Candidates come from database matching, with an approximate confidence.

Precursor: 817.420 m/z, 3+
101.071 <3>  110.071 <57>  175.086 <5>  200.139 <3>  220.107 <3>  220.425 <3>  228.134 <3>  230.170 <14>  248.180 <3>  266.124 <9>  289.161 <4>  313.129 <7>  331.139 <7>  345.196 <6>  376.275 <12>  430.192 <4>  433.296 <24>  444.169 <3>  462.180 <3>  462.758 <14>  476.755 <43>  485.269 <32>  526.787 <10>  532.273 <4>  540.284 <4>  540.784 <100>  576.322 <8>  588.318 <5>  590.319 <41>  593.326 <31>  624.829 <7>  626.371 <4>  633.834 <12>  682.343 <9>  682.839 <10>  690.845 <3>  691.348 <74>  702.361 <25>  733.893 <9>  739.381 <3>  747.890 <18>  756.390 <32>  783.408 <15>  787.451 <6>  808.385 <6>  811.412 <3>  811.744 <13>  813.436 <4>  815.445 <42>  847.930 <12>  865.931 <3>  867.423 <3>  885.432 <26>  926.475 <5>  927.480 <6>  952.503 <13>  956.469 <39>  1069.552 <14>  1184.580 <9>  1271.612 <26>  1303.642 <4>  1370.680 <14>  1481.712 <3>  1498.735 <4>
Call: [TMT6plex]-DATANLHQVSDIAEYC[Carbamidomethyl]GK[TMT6plex]
Conf.: 99%
Modifications: a TMT 6/10/11-plex tag on the N-terminus, carbamidomethylation on C16 and a TMT 6/10/11-plex tag on K18 | Monoisotopic mass: 2449.2313 Da | Protein match: 4-hydroxy-tetrahydrodipicolinate synthase (dapA, A0A6P1ZDE2) | Residues: 163-180 | Observed mass: 2449.238 Da | Residues whose order the peaks leave open: A2-A4
Ion assignments:
101.071 <3> [imm Q]  110.071 <57> [imm H]  175.086 <5> [unassigned]  200.139 <3> [internal NL-CO]  220.107 <3> [unassigned]  220.425 <3> [unassigned]  228.134 <3> [internal NL]  230.170 <14> [cleaved tag]  248.180 <3> [unassigned]  266.124 <9> [internal HQ]  289.161 <4> [unassigned]  313.129 <7> [unassigned]  331.139 <7> [unassigned]  345.196 <6> [b1+]  376.275 <12> [y1+]  430.192 <4> [internal QVSD]  433.296 <24> [y2+]  444.169 <3> [unassigned]  462.180 <3> [unassigned]  462.758 <14> [unassigned]  476.755 <43> [b7++]  485.269 <32> [unassigned]  526.787 <10> [unassigned]  532.273 <4> [b8-NH3++]  540.284 <4> [unassigned]  540.784 <100> [b8++]  576.322 <8> [unassigned]  588.318 <5> [b4+]  590.319 <41> [b9++]  593.326 <31> [y3+]  624.829 <7> [b10-H2O++]  626.371 <4> [unassigned]  633.834 <12> [b10++]  682.343 <9> [b11-H2O++]  682.839 <10> [b11-NH3++]  690.845 <3> [unassigned]  691.348 <74> [b11++]  702.361 <25> [b5+]  733.893 <9> [unassigned]  739.381 <3> [b12-NH3++]  747.890 <18> [b12++]  756.390 <32> [y4+]  783.408 <15> [b13++]  787.451 <6> [a6+]  808.385 <6> [unassigned]  811.412 <3> [parent-H2O+++]  811.744 <13> [parent-NH3+++]  813.436 <4> [unassigned]  815.445 <42> [b6+]  847.930 <12> [b14++]  865.931 <3> [y13-H2O++]  867.423 <3> [y5-H2O+]  885.432 <26> [y5+]  926.475 <5> [unassigned]  927.480 <6> [unassigned]  952.503 <13> [b7+]  956.469 <39> [y6+]  1069.552 <14> [y7+]  1184.580 <9> [y8+]  1271.612 <26> [y9+]  1303.642 <4> [unassigned]  1370.680 <14> [y10+]  1481.712 <3> [y11-NH3+]  1498.735 <4> [y11+]

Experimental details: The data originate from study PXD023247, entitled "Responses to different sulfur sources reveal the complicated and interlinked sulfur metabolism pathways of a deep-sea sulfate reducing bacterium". Sample: Oceanidesulfovibrio marinus. The sample: run type: fraction series; strain: CS1; material: cells. Digest: trypsin. Which instrument and fragmentation? Q Exactive Plus and HCD.